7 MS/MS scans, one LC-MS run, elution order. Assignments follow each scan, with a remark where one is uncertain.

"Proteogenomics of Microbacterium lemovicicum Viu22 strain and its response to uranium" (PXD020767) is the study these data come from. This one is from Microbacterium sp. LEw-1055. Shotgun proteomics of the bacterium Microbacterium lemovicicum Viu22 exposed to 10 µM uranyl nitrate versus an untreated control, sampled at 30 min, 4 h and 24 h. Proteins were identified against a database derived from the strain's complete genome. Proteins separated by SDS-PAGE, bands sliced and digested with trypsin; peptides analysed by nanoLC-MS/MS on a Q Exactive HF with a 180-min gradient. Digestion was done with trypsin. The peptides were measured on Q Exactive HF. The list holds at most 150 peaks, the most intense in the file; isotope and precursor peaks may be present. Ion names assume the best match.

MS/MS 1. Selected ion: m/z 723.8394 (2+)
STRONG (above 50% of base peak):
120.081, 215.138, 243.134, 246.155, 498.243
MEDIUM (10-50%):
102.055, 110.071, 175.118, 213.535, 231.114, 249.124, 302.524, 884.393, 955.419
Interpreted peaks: 175.118 -> y1 +R | 246.155 -> y2 +A | 498.243 -> y4 +HD | 884.393 -> y8 | 955.419 -> y9 +A | 243.134 -> b2 +LE | 215.138 -> a2 | 231.114 -> int. FT-18 | 249.124 -> int. FT | 102.055 -> imm. E | 110.071 -> imm. H | 120.081 -> imm. F
Rank 1: LEFTAGDVDHDAR at M+1 [near certain, 99%]

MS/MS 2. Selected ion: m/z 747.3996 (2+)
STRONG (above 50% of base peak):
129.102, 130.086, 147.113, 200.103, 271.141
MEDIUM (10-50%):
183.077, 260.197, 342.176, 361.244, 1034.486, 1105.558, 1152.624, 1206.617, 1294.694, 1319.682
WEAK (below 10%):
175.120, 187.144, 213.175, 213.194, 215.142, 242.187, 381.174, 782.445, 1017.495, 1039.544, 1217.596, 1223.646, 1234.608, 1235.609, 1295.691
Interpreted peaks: 147.113 -> y1 +K | 260.197 -> y2 +L | 361.244 -> y3 +T | 1039.544 -> y10 | 1152.624 -> y11 +L | 1294.694 -> y13 +AA | 200.103 -> b2 +AQ | 271.141 -> b3 +A | 342.176 -> b4 +A | 1034.486 -> b11 | 1234.608 -> b13 +VT | 129.102 -> y1-18 | 130.086 -> y1-17 | 242.187 -> y2-18 | 183.077 -> b2-17 | 1235.609 -> b13 isotope | 1295.691 -> y13 isotope
Rank 1: AQAALQEAGATVTLK + a sodium ion in place of a proton (+21.982 Da) (site open) [very likely, 90%]

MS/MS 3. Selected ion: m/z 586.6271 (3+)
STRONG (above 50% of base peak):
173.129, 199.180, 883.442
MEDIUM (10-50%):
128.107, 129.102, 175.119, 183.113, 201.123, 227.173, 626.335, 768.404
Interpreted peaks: 175.119 -> y1 +R | 626.335 -> y6 | 768.404 -> y8 +AA | 883.442 -> y9 +D | 201.123 -> b2 +VT | 183.113 -> b2-18 | 173.129 -> a2
Rank 1: VTVSDAAMVDAATAAHAR at M+1 [very likely, 90%]

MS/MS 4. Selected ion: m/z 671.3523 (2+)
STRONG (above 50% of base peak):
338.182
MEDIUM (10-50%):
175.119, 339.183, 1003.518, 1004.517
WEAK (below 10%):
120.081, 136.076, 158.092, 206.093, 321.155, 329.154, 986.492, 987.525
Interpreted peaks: 175.119 -> y1 +R | 338.182 -> y2 +Y | 329.154 -> b3 +RGD | 1003.518 -> b9 | 158.092 -> y1-17 | 321.155 -> y2-17 | 986.492 -> b9-17 | 120.081 -> imm. F | 136.076 -> imm. Y | 339.183 -> y2 isotope | 1004.517 -> b9 isotope
Rank 1: RGDVTFIVDYR at M+1 [very likely, 85%]

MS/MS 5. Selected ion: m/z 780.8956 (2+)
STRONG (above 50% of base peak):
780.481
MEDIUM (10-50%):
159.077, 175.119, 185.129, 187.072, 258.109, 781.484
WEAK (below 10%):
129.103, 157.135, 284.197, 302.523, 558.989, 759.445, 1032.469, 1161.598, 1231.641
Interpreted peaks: 175.119 -> y1 +R | 759.445 -> y7 | 1231.641 -> y12 | 187.072 -> b2 +DA | 258.109 -> b3 +A | 159.077 -> a2
Rank 1: DAAAASAENPFAVVAR at M+1 [very likely, 90%]

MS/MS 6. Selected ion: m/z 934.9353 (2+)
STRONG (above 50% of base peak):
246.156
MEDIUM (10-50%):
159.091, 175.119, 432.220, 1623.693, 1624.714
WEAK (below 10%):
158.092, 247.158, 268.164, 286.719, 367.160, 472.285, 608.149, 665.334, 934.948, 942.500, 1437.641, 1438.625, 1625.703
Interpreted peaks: 175.119 -> y1 +R | 246.156 -> y2 +A | 432.220 -> y4 +AD | 268.164 -> b3 +LGP | 665.334 -> b6 +LFD(+21.98) | 1437.641 -> b13 | 1623.693 -> b15 +AD | 158.092 -> y1-17 | 247.158 -> y2 isotope
Rank 1: LGPLFDEANTELDADAR + a sodium ion in place of a proton (+21.982 Da) (site open) [toss-up, 40%]

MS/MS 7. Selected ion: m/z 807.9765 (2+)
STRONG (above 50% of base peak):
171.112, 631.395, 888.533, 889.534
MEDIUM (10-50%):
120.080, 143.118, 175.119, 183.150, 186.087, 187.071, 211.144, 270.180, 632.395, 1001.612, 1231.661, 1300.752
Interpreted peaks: 175.119 -> y1 +R | 888.533 -> y8 | 1001.612 -> y9 +I | 1231.661 -> y11 +DD | 171.112 -> b2 +VA | 270.180 -> b3 +V | 143.118 -> a2 | 183.150 -> int. IP-28 | 211.144 -> int. IP | 889.534 -> y8 isotope
Rank 1: VAVLDDIPVLAYGIR at M+1 [very likely, 90%]